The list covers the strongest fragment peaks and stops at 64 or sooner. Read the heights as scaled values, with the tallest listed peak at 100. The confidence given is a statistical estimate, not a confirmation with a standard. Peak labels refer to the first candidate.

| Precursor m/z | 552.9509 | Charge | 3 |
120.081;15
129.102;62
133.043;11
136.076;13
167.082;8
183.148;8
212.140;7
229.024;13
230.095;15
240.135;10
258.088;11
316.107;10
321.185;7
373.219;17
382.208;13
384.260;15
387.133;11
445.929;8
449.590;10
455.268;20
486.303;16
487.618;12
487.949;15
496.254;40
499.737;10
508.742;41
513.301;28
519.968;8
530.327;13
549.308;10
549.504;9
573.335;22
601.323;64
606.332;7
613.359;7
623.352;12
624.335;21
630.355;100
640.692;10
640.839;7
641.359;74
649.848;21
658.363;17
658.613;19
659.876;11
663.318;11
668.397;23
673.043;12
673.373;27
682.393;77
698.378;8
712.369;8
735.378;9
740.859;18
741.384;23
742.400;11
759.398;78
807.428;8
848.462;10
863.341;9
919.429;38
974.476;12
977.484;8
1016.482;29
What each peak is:
immonium C(cam)	133.043
PC[+57.0215]-CO internal	230.095
PC[+57.0215] internal	258.088
b6^2	321.185
y3	373.219
b4	384.260
PC[+57.0215]E internal	387.133
y4	486.303
y9-H2O^2	499.737
y9^2	508.742
b5	513.301
y5	573.335
b6-H2O	623.352
b6-NH3	624.335
y6	630.355
b6	641.359
y7-H2O	741.384
y7	759.398
y8	919.429
y9	1016.482
Best hit: KAALEQPC[+57.0215]EGSLTRP
Certainty: 99%
Modified residues: carbamidomethylation on C8; Theoretical neutral mass: 1655.8301 Da; Share of listed intensity explained: 45%; Cleavages seen: 9 of 14; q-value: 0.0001; Protein match: Complexin-2 (CPLX2, Q6PUV4); Position in protein: 83-97; Organism: Homo sapiens; Order not fixed by the main ion series: K1-L4, T13-P15

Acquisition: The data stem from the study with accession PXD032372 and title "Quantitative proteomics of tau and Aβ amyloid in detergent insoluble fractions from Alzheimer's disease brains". Organism(s): Homo sapiens. Sample details: material: frontal cortex; clinical group: Alzheimer's disease. Digestion of the proteins employed Lys-N. Instrument: Orbitrap Eclipse (fragmentation by HCD).